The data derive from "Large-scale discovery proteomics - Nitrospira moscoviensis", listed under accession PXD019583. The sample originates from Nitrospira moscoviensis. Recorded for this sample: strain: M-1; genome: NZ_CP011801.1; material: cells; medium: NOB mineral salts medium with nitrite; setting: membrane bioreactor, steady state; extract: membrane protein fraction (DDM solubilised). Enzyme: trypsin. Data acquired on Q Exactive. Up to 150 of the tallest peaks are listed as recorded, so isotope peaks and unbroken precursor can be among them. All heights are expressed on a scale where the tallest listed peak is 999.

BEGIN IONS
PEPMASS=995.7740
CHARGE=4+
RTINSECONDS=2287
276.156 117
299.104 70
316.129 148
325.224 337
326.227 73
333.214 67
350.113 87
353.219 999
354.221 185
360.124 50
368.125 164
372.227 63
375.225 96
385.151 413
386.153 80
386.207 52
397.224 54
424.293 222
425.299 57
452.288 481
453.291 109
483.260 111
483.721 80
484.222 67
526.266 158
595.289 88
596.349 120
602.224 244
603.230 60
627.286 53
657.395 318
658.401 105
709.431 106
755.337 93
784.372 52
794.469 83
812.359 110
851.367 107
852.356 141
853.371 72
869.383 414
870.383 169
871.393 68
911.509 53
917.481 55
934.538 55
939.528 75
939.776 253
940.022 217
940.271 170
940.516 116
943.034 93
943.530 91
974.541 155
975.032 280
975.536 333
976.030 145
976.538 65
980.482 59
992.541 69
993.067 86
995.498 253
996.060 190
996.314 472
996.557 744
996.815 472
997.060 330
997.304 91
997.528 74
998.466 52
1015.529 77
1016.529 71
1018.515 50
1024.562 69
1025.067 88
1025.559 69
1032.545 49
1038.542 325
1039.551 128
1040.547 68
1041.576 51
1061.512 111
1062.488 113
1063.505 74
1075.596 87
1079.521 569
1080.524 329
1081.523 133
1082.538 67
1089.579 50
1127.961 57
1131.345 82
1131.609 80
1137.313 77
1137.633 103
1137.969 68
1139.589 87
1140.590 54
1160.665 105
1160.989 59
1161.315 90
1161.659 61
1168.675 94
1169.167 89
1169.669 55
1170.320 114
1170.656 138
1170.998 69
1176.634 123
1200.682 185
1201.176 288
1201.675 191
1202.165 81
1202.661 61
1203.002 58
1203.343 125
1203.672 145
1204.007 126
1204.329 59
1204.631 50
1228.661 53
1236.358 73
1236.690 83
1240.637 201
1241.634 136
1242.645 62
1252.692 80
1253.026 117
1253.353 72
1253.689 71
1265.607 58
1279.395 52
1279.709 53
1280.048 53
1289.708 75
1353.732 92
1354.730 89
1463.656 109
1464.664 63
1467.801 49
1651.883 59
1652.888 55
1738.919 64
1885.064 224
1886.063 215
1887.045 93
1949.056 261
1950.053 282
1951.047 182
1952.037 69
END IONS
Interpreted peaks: 353.219 is internal VPGV, 1079.521 is b11+, 452.288 is internal PGVVV, 869.383 is b9+, 975.536 is y18++ 13C, 1080.524 is b11+ 13C, 1038.542 is y9+, 657.395 is y6+, 1201.176 is y23++ 13C, 1950.053 is y18+ 13C, 975.032 is y18++, 1949.056 is y18+, 602.224 is internal PM[+15.9949]DGAN, 1885.064 is y18-CH4SO+, 1886.063 is y18-CH4SO+ 13C, 1240.637 is y11+, 1201.675 is y23++ 13C2, 354.221 is internal VPGV 13C, 1200.682 is y23++, 1951.047 is y18+ 13C2, 870.383 is b9+ 13C, 526.266 is internal PIWE, 974.541 is y9-CH4SO+, 976.030 is y18++ 13C2, 852.356 is b9-NH3+, 1241.634 is y11+ 13C, 1081.523 is b11+ 13C2, 1039.551 is y9+ 13C, 1176.634 is y11-CH4SO+, 1062.488 is b11-NH3+, 483.260 is internal PLSGQ, 1061.512 is b11-H2O+, 453.291 is internal PGVVV 13C, 1463.656 is b14-H2O+, 851.367 is b9-H2O+, 658.401 is y6+ 13C, 1168.675 is y23-CH4SO++, 755.337 is b8+, 943.034 is y18-CH4SO++, 1353.732 is y12+, 943.530 is y18-CH4SO++ 13C, 1169.167 is y23-CH4SO++ 13C, 1354.730 is y12+ 13C, 1025.067 is y19++ 13C, 1139.589 is y10+, 1075.596 is y10-CH4SO+, 1015.529 is b11-CH4SO+, 1016.529 is b11-CH4SO+ 13C, 1952.037 is y18+ 13C3, 1024.562 is y19++, 1040.547 is y9+ 13C2, 871.393 is b9+ 13C2, 333.214 is y3+, 976.538 is y18++ 13C3, 1738.919 is y16+, 1464.664 is b14-H2O+ 13C, 1242.645 is y11+ 13C2, 603.230 is internal PM[+15.9949]DGAN 13C, 1651.883 is y15+, 1265.607 is b12+, 1169.669 is y23-CH4SO++ 13C2, 1652.888 is y15+ 13C, 1140.590 is y10+ 13C, 397.224 is internal PIW, 627.286 is b6+, 386.207 is internal LSGQ, 360.124 is internal PM[+15.9949]D
Interpretation: GPIPM[+15.9949]DGANPIWESVPGVVVPLSGQLITTPM[+15.9949]HPNISVK
Reliability: strong, 90%
Monoisotopic mass: 3979.0587 Da; Error: +2.0 ppm; Bond coverage: 16 of 37; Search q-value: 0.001